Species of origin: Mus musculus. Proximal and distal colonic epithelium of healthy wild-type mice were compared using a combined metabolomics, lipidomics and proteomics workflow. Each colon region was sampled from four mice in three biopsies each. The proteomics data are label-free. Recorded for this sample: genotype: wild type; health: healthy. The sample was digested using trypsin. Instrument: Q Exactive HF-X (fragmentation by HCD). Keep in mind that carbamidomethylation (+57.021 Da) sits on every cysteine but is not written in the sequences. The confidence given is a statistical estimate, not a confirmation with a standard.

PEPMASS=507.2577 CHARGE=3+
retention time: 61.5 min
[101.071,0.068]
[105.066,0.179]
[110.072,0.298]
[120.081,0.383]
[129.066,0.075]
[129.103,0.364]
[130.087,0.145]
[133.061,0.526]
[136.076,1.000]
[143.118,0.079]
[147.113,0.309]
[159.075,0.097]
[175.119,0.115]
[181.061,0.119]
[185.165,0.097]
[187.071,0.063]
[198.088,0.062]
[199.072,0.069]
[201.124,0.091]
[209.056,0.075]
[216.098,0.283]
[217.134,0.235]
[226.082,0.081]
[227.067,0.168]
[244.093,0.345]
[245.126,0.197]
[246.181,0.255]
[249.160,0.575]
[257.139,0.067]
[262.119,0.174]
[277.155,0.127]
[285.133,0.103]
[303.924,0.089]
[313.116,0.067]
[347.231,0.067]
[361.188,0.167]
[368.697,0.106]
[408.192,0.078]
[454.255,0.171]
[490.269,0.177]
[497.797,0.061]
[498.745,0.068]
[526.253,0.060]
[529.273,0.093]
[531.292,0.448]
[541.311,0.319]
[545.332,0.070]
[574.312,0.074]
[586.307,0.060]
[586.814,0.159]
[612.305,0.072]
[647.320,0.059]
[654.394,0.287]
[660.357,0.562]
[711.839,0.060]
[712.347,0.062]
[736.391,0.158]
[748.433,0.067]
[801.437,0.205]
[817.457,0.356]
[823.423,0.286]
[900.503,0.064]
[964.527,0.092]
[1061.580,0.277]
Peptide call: DQSQPFYLGHTVK
Probability: 99%
Modifications: none | Monoisotopic mass: 1518.7467 Da | Error: +3.0 ppm | Matched intensity: 56% | Backbone bonds with an ion: 9 of 12 | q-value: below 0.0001 | Species: Mus musculus
Labelled peaks:
147.113,y1
246.181,y2
347.231,y3
541.311,y5
654.394,y6
817.457,y7
964.527,y8
1061.580,y9
531.292,y9++
244.093,b2
129.103,y1-H2O
130.087,y1-NH3
586.814,y10-NH3++
226.082,b2-H2O
227.067,b2-NH3
313.116,b3-H2O
216.098,a2
201.124,int(TV)
249.160,int(YL-CO)
277.155,int(YL)
408.192,int(PFY)
101.071,immonium Q
110.072,immonium H
120.081,immonium F
136.076,immonium Y